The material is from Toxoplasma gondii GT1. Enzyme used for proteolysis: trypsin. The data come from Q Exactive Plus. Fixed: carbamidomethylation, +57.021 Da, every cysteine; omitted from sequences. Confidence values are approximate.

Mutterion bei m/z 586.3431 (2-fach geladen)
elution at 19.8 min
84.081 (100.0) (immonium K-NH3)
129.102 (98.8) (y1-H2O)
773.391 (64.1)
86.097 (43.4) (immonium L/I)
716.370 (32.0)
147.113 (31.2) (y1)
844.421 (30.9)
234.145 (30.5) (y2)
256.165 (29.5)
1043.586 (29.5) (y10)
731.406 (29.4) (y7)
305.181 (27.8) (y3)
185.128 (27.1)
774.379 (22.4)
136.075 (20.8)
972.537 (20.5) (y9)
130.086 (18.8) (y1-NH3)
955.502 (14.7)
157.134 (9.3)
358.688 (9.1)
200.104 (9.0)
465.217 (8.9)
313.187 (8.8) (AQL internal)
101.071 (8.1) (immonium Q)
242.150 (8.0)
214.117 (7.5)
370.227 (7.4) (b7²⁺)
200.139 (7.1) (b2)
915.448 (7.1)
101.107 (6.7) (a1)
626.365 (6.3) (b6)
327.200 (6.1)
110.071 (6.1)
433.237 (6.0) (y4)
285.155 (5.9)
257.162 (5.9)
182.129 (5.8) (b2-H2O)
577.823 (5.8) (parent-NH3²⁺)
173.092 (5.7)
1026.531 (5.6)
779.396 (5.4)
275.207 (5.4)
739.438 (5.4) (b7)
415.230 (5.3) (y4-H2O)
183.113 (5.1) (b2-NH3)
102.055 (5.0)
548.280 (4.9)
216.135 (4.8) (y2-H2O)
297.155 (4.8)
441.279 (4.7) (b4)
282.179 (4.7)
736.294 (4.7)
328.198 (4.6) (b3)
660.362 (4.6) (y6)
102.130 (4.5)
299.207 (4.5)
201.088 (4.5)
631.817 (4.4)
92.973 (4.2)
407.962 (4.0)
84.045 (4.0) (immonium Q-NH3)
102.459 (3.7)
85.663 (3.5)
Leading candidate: KAQLANIQASK
Est. probability: 99%
Elemental formula: C50H90N16O16; Monoisotopic mass: 1170.6721 Da; Precursor mass error: -0.4 ppm; Cleavages seen: 10 of 10; Source protein: T-complex protein 1 subunit gamma (TGGT1_205440, A0A125YIY0); Residues: 22-32; Residues the ladder does not order: none
Probably co-isolated: LAAAAGPAASSGAR, charge 2, m/z 585.82; its peaks: b2 185.128, b3 256.165, b4 327.200, y6 548.280, y8 716.370, y9 773.391, y10 844.421